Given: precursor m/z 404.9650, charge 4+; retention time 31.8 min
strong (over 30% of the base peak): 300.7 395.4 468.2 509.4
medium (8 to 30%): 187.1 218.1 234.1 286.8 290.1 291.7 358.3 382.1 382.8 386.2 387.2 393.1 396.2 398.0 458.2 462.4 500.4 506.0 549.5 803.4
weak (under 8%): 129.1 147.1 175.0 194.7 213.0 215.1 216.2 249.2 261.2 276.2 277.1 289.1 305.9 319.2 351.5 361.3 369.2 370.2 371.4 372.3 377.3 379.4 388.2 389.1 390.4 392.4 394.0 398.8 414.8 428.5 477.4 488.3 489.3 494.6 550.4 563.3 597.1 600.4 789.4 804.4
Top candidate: TLKEDDSIDPDIKK
Posterior probability: 99%
Formula: C69H117N17O27 | Theoretical neutral mass: 1615.8305 Da | Precursor mass error: +0.3 ppm | Share of listed intensity explained: 51% | Bond coverage: 8 of 13 | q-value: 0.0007 | Protein match: Metal-dependent carboxypeptidase (SAMN02745229_03509, A0A1M6DD44) | Residues: 69-82 | Neutral mass: 1615.831 Da | Residues the ladder does not order: K3-E4, P10-K13
Ions assigned: y1 = 147.1, y5 = 600.4, y5 2+ = 300.7, y6 2+ = 358.3, y7 2+ = 414.8, y8 2+ = 458.2, y10 3+ = 382.8, y12 3+ = 468.2, y13 3+ = 506.0, b2 = 215.1, b7 = 789.4, b7 2+ = 395.4, b9 2+ = 509.4, b7-H2O 2+ = 386.2, a2 = 187.1

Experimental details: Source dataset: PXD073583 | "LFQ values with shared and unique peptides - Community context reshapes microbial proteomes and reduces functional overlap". Experimental condition: medium: YCFA medium. The digesting enzyme was trypsin. Peptides were fragmented with CID. Fragment masses are of low resolution, good to about 0.5 m/z.